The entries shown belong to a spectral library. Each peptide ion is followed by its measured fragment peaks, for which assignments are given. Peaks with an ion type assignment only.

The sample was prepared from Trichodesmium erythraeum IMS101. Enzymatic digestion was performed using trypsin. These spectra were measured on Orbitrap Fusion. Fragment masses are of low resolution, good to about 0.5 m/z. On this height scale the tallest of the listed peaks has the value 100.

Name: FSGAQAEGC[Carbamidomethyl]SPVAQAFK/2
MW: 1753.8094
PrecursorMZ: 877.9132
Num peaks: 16
147.1 37 y1
217.1 67 b2-18
274.1 33 b3-18
294.2 40 y2
363.1 40 b4
365.2 30 y3
474.2 38 b5-17
476.2 57 y4-17
547.2 40 y5-17
564.2 63 y5
697.0 33 y13^2
760.3 78 y7
847.4 46 y8
1064.4 100 y10
1065.4 58 y10 13C
1375.6 32 y13-17
Estimated confidence: near certain, 99%

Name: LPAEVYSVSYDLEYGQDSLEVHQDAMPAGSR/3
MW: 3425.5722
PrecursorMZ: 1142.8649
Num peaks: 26
136.0 19 immonium Y
183.1 20 a2
282.0 17 b3
319.3 22 y3
411.2 57 b4
412.2 20 b4 13C
482.2 19 a5
487.2 100 y5
488.2 29 y5 13C
510.3 25 b5
535.2 23 y10^2
618.3 35 y6
689.3 64 y7
690.3 30 y7 13C
804.3 45 y8
805.3 25 y8 13C
899.5 18 y17^2
932.4 64 y9
933.3 24 y9 13C
981.4 18 y18^2
1069.4 71 y10
1102.5 22 y20^2
1168.5 22 y11
1279.6 18 y12-18
1297.5 25 y12
1298.4 19 y12 13C
Estimated confidence: near certain, 99%

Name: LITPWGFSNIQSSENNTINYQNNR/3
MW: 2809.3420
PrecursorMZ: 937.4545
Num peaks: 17
175.1 19 y1
199.1 44 a2
227.1 39 b2
403.2 17 y3
514.2 19 y4-17
531.3 47 y4
668.3 18 b6
694.3 37 y5
695.3 21 y5 13C
808.3 100 y6
809.4 38 y6 13C
815.4 24 b7
921.4 41 y7
922.5 27 y7 13C
1022.5 24 y8
1136.4 29 y9
1250.5 16 y10
Estimated confidence: near certain, 99%

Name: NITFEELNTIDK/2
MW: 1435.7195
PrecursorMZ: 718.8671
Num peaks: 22
147.2 15 y1
200.1 100 a2
211.1 9 b2-17
228.1 29 b2
244.1 10 y2-18
262.1 25 y2
311.2 22 b3-18
329.2 13 b3
375.2 9 y3
458.2 9 b4-18 or y4-18
476.2 14 y4 or b4
572.2 12 y5-18
590.3 27 y5
686.3 14 y6-17
703.3 15 y6
814.4 18 y7-18
832.4 14 y7
961.5 19 y8
1108.5 17 y9
1109.5 11 y9 13C
1209.5 32 y10
1210.5 16 y10 13C
Estimated confidence: near certain, 99%